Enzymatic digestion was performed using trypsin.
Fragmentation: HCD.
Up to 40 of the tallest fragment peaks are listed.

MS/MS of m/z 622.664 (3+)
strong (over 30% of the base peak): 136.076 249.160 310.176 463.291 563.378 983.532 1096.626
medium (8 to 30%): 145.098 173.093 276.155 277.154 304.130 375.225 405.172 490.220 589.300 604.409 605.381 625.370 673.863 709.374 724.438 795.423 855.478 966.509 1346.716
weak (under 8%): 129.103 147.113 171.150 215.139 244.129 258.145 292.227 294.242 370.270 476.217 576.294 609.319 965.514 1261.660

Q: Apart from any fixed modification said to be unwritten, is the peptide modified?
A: The answer is no.

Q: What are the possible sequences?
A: YLTAASYLQMVHIVEK [0.99]

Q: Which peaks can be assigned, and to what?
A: 147.113 = y1; 276.155 = y2; 375.225 = y3; 625.370 = y5; 724.438 = y6; 855.478 = y7; 983.532 = y8; 1096.626 = y9; 1346.716 = y11; 673.863 = y11 2+; 709.374 = y12 2+; 795.423 = y14 2+; 277.154 = b2; 129.103 = y1-H2O; 258.145 = y2-H2O; 965.514 = y8-H2O; 966.509 = y8-NH3; 589.300 = b6-H2O; 249.160 = a2; 145.098 = internal TA-CO; 173.093 = internal TA; 215.139 = internal LT; 244.129 = internal TAA; 136.076 = imm Y

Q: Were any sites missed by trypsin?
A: Count: 0.

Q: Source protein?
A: Zinc finger and BTB domain-containing protein 6 (ZBTB6, Q15916), residues 103 to 118.

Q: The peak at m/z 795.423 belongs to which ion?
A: m/z 795.423: y14 2+, the last 14 residues (TAASYLQMVHIVEK), charge 2+.